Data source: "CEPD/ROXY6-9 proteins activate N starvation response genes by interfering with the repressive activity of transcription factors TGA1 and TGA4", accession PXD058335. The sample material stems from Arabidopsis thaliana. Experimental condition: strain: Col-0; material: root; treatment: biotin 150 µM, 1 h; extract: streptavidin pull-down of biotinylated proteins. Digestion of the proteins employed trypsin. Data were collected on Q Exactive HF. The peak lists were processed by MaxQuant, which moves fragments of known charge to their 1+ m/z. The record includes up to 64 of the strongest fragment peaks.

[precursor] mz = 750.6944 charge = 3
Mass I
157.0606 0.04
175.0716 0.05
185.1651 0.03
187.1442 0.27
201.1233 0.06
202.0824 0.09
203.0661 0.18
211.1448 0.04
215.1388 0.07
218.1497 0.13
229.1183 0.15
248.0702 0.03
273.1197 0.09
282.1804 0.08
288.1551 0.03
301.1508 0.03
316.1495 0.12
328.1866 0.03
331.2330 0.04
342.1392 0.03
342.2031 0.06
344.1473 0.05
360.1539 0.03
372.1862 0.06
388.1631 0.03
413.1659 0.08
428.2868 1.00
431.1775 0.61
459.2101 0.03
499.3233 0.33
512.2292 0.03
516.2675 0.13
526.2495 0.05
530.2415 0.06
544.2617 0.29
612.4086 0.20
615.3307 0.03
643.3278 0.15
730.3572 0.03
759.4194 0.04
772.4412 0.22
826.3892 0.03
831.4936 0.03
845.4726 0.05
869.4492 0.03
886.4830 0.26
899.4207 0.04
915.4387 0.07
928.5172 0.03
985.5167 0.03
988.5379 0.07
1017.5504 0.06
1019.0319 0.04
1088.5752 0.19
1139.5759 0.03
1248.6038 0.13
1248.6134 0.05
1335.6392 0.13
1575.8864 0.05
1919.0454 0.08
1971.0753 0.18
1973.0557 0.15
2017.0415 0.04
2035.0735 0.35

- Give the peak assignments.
  a2+: 175.0716
y2-NH3+: 201.1233
int(SN): 202.0824
b2+: 203.0661
int(PL): 211.1448
y2+: 218.1497
int(DL): 229.1183
int(SC[+57.0215]): 248.0702
int(SNA): 273.1197
int(LAP): 282.1804
a3+: 288.1551
int(VSN): 301.1508
b3+: 316.1495
int(DIV): 328.1866
y3+: 331.2330
int(LDI): 342.2031
int(DLD): 344.1473
int(SNAS): 360.1539
int(VSNA): 372.1862
int(NC[+57.0215]L): 388.1631
b4-H2O+: 413.1659
y4+: 428.2868
b4+: 431.1775
y5+: 499.3233
a5+: 516.2675
b5-H2O+: 526.2495
b5+: 544.2617
y6+: 612.4086
a6+: 615.3307
b6+: 643.3278
b7+: 730.3572
y7+: 772.4412
b8-H2O+: 826.3892
y8-NH3+: 869.4492
y8+: 886.4830
b9+: 915.4387
y10+: 1088.5752
y11+: 1248.6038
y12+: 1335.6392

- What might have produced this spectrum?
  1. SDLDIVSNASC[+57.0215]TTNC[+57.0215]LAPLAK - 99%

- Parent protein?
  Glyceraldehyde-3-phosphate dehydrogenase GAPC2, cytosolic (GAPC2, Q9FX54), residues 146 to 166 (not unique: other genes encoding it, 6).

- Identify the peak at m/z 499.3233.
  The signal at m/z 499.3233 is annotated y5+: the last 5 residues (APLAK), charge 1+.